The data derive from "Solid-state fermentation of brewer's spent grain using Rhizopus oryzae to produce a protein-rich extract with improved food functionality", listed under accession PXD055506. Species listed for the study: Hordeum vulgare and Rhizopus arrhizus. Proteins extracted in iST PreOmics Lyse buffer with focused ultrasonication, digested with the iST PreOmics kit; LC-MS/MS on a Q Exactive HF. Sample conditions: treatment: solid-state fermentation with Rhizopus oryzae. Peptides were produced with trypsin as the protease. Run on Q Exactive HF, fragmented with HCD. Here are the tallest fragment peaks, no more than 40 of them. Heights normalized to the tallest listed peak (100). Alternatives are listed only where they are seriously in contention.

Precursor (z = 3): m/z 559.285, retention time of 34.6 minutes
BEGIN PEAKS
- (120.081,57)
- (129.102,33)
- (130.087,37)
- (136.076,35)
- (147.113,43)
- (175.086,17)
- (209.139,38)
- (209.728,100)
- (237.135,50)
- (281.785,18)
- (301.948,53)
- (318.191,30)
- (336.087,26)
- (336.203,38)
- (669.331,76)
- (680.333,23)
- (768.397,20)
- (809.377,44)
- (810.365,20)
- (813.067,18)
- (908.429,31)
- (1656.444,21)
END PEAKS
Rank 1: HVVFGEVVEGM(diox)DVVK
Probability: 85%
Backbone bonds with an ion: 7 of 14 | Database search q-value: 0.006 | Protein match: Peptidyl-prolyl cis-trans isomerase (LOC123402860, A0A8I6Y1Y4) | Position in protein: 133-147 | Measured neutral mass: 1674.833 Da
Peak annotations:
669.33,b6
120.08,immonium F
237.14,b2
809.38,y7
147.11,y1
209.14,a2
336.20,b3
130.09,y1-17
129.10,y1-18
908.43,y8
318.19,b3-18
336.09,GM(diox)D internal
680.33,y6
768.40,b7